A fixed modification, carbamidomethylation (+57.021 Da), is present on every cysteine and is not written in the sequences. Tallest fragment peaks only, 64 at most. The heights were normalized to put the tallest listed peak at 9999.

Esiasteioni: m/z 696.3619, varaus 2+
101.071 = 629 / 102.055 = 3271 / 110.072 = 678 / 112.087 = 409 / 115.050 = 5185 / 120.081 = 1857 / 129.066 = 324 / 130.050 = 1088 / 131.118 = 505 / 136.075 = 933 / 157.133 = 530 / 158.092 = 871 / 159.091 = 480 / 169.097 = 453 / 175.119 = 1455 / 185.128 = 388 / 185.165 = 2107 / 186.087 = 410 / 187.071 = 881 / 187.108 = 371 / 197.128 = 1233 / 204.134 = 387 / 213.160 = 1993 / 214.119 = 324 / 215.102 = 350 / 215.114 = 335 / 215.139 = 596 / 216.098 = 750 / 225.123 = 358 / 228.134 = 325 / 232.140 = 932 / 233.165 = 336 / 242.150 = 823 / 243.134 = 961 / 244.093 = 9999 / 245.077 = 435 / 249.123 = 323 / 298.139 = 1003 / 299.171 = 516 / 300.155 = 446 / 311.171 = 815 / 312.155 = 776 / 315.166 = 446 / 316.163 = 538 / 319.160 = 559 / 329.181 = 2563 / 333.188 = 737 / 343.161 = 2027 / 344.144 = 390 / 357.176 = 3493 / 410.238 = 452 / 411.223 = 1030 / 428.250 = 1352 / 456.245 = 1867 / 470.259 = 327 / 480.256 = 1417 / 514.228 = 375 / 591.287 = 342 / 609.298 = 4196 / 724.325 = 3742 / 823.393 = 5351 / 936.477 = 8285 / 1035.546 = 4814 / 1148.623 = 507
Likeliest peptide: GGEIVIVDEFTGR (confidence 0.99)
Molecular formula: C61H98N16O21
Error: +0.0 ppm
Share of listed intensity explained: 80%
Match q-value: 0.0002
Organism: Synechococcus elongatus
Assigned peaks: 244.093 b3, 936.477 y8, 823.393 y7, 115.050 b2, 1035.546 y9, 609.298 y5, 724.325 y6, 357.176 b4, 102.055 Imm-E, 329.181 a4, 185.165 int. IV-CO, 213.160 int. IV, 456.245 b5, 120.081 Imm-F, 175.119 y1, 480.256 y4, 428.250 a5, 243.134 int. EI, 232.140 y2, 187.071 int. GE, 158.092 y1-NH3, 216.098 a3, 333.188 y3, 215.139 int. EI-CO, 316.163 y3-NH3, 1148.623 y10, 300.155 int. GEI, 245.077 int. DE, 112.087 Imm-R-NH3, 344.144 int. VDE, 187.108 int. VD-CO, 225.123 int. EI-H2O, 215.102 int. VD, 591.287 y5-H2O, 215.114 y2-NH3, 249.123 int. FT

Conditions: The biological source of the sample is Synechococcus elongatus PCC 7942 = FACHB-805. Isolated thylakoid membranes digested in-solution with trypsin (Rapigest, ammonium bicarbonate), C18 StageTip desalting; nanoLC-MS/MS on a Q Exactive in data-dependent top-10 mode; label-free quantification in Progenesis QI. Conditions of this sample: strain: PCC 7942; material: isolated thylakoid membranes; genotype: wild type; medium: BG11; treatment: growth light (40 µmol photons m-2 s-1); time: 14 days. The protein sample was treated with trypsin for digestion. Data were collected on Q Exactive.